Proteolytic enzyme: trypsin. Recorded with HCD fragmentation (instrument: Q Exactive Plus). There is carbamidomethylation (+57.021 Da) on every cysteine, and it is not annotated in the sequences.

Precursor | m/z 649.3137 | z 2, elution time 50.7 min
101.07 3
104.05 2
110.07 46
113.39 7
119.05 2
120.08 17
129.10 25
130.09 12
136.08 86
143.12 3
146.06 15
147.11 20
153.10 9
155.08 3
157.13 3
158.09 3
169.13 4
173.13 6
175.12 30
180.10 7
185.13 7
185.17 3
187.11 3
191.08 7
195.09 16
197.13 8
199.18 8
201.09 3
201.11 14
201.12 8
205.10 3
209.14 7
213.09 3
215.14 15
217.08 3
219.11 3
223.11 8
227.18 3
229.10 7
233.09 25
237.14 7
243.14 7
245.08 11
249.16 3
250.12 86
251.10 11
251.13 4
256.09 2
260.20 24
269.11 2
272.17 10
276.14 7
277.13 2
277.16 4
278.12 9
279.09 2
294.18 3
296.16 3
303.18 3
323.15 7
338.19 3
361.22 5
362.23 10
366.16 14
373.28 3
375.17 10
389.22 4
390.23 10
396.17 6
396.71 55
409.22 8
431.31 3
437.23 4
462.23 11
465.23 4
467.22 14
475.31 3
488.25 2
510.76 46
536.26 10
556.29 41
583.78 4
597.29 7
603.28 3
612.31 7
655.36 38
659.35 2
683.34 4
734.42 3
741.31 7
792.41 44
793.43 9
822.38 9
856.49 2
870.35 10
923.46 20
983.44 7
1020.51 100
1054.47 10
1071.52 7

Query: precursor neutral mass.
1296.613 Da, which is the difference m/z − 1.00728 multiplied by 2.

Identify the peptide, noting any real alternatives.
* NYPMHVFAYR, probability 99%

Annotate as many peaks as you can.
imm. M: 104.05
imm. H: 110.07
imm. F: 120.08
imm. Y: 136.08
y1-NH3: 158.09
y1: 175.12
int. PM-CO: 201.11
int. HV-CO: 209.14
int. FA: 219.11
int. PM: 229.10
int. HV: 237.14
a2: 250.12
int. MH: 269.11
b2: 278.12
y2: 338.19
int. PMH: 366.16
b3: 375.17
y6(2+): 396.71
y3: 409.22
y7(2+): 462.23
y8(2+): 510.76
y4: 556.29
y9-NH3(2+): 583.78
y5: 655.36
y6: 792.41
y7: 923.46
y8: 1020.51